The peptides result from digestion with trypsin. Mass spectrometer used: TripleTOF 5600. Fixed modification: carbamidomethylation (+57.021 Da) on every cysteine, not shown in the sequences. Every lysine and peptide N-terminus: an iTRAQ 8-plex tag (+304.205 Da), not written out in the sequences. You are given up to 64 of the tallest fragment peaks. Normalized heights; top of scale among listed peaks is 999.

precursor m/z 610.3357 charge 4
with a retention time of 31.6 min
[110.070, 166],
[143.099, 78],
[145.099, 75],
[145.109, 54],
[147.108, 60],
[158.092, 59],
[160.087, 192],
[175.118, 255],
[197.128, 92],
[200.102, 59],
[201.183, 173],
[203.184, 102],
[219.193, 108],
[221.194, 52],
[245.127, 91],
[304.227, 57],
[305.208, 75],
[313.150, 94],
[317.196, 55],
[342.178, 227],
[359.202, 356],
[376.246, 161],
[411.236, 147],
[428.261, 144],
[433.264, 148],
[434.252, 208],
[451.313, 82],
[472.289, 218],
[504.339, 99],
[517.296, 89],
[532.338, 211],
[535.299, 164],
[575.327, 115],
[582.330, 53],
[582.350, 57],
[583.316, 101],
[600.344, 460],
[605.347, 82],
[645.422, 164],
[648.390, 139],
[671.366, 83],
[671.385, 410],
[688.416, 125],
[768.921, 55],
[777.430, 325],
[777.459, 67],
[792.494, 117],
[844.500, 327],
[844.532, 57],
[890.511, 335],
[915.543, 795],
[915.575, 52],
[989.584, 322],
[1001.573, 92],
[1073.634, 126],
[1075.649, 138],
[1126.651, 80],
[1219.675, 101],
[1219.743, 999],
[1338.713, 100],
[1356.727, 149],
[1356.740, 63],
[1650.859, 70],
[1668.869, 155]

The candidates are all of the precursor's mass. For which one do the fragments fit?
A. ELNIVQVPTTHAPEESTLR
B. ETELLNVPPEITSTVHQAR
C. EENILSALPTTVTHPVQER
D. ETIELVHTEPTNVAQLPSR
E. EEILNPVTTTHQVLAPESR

ETIELVHTEPTNVAQLPSR, listed as D.

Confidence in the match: 99%
Assigned peaks: 600.344 (y5), 671.385 (y6), 359.202 (y3), 890.511 (b5), 777.430 (b4), 989.584 (b6), 175.118 (y1), 342.178 (y3-NH3), 472.289 (y4), 434.252 (b1), 110.070 (imm. H), 535.299 (b2), 1668.869 (b12), 1356.727 (b9), 648.390 (b3), 583.316 (y5-NH3), 1338.713 (b9-H2O), 313.150 (PTN internal), 245.127 (y2-NH3), 517.296 (b2-H2O), 605.347 (b8-H2O++), 1126.651 (b7), 1650.859 (b12-H2O), 200.102 (AQ internal), 158.092 (y1-NH3), 768.921 (b11-H2O++), 582.330 (y5-H2O)